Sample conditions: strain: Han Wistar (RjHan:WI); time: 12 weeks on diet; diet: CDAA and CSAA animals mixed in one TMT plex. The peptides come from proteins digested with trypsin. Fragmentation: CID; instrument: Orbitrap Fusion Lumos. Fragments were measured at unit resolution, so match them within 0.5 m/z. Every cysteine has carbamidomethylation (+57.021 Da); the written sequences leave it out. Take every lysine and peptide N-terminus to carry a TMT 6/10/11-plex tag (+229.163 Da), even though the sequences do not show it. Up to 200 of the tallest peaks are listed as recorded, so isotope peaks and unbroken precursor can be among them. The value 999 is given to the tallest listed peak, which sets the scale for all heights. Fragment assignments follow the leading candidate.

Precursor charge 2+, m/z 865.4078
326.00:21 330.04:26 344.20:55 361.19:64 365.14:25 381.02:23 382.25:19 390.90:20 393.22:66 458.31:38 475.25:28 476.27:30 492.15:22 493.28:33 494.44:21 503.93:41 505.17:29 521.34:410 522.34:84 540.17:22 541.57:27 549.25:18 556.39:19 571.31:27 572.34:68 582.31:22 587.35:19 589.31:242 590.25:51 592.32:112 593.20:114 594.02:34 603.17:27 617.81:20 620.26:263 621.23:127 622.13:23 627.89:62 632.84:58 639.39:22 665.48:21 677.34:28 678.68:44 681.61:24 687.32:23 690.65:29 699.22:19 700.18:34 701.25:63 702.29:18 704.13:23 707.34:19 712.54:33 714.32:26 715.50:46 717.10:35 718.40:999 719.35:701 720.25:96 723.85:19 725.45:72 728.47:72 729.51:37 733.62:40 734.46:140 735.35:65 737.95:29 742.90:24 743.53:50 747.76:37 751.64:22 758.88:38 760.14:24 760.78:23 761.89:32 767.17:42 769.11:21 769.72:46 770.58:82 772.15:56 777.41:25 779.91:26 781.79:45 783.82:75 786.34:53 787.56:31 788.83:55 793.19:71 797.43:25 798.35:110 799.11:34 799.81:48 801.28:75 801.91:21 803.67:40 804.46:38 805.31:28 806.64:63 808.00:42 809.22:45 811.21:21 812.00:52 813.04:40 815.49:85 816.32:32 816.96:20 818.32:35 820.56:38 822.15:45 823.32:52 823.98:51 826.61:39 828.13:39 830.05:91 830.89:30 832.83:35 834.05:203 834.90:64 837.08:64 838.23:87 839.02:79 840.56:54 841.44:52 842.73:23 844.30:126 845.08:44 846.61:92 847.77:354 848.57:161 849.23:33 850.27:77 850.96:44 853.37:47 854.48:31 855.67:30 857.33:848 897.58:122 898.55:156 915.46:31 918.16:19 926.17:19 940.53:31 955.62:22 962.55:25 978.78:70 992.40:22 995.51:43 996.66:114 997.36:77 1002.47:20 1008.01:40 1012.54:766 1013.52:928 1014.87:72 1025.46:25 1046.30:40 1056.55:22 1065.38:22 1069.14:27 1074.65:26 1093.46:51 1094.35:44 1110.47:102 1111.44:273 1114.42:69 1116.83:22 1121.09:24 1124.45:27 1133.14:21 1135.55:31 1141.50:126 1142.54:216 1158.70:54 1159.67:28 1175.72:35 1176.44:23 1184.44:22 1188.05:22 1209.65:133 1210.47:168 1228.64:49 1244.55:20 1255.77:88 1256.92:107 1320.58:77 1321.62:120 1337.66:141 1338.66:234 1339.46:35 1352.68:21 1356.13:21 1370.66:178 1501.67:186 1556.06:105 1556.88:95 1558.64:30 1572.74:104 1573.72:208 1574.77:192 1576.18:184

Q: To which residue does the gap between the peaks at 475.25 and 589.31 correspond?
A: It works out to 114.06, which fits asparagine (N) (residue mass 114.04).

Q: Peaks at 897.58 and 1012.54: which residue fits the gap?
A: Taking the difference yields 114.96, in agreement with aspartate (D), residue mass 115.03.

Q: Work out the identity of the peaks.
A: [(344.20, "y2-NH3"), (361.19, "y2"), (393.22, "b1"), (458.31, "y3-NH3"), (475.25, "y3"), (521.34, "b2"), (522.34, "b2 13C"), (572.34, "y4-NH3"), (589.31, "y4"), (590.25, "y4 13C"), (592.32, "a3"), (620.26, "b3"), (621.23, "b3 13C"), (718.40, "y5"), (734.46, "b4"), (735.35, "b4 13C"), (857.33, "precursor-NH3^2"), (897.58, "b5"), (995.51, "b6-NH3"), (1012.54, "b6"), (1093.46, "y8-NH3"), (1094.35, "y8-NH3 13C"), (1110.47, "y8"), (1141.50, "b7"), (1209.65, "y9"), (1255.77, "b8"), (1320.58, "y10-NH3"), (1337.66, "y10"), (1352.68, "b9-NH3")]

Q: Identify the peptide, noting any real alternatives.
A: YQVNYDENNWR (prob. 99%)

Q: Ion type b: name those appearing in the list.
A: b1, b2, b3, b4, b5, b6, b7 and b8.

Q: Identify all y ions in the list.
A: y2, y3, y4, y5, y8, y9 and y10.